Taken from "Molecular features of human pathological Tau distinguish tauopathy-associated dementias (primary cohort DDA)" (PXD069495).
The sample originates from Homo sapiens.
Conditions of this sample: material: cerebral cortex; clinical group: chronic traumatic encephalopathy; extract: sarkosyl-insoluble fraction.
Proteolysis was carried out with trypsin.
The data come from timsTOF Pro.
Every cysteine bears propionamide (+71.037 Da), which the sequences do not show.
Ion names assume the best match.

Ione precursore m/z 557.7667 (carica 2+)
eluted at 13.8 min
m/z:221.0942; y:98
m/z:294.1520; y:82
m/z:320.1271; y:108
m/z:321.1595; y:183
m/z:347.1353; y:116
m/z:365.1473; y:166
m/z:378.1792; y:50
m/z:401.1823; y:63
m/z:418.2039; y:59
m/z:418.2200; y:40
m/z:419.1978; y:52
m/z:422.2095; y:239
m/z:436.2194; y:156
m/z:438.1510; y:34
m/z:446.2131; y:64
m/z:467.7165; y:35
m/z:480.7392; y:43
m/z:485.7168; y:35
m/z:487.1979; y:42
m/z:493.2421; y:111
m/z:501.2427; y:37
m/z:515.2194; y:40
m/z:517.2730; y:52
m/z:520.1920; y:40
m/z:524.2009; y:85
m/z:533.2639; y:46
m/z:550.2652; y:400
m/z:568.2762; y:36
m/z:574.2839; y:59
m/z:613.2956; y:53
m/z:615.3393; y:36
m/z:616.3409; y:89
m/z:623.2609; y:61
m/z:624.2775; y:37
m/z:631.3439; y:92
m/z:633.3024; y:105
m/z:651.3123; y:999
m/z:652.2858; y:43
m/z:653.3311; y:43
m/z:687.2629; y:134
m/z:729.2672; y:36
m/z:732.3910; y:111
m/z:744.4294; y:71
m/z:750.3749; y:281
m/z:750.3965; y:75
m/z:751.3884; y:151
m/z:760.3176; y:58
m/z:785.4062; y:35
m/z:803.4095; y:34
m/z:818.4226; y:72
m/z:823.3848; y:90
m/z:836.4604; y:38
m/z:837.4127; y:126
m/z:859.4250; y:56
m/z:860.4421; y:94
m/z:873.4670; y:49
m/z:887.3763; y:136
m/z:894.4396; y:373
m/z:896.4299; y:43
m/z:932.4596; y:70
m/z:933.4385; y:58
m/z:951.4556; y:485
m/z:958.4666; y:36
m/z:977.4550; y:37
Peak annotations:
y2+ +CK: 321.1595
y3+ +T: 422.2095
y4+ +A: 493.2421
y5+ +G: 550.2652
y6+ +T: 651.3123
y7+ +V: 750.3749
y8+ +S: 837.4127
y9+ +G: 894.4396
y10+ +G: 951.4556
b2+ +YG: 221.0942
b4+ +GS: 365.1473
y6-H2O+: 633.3024
y10-H2O+: 933.4385
y10-NH3++: 467.7165
b4-H2O+: 347.1353
Leading candidate: YGGSVTGATCK 0.99
Intensity explained: 55% | Bonds covered: 9 of 10 | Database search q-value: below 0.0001 | Protein match: Triosephosphate isomerase (TPI1, P60174) | Position in protein: 209-219 | Species: Homo sapiens | Measured neutral mass: 1113.519 Da | Specificity: one end was not made by the enzyme | Order taken from the database: C10-K11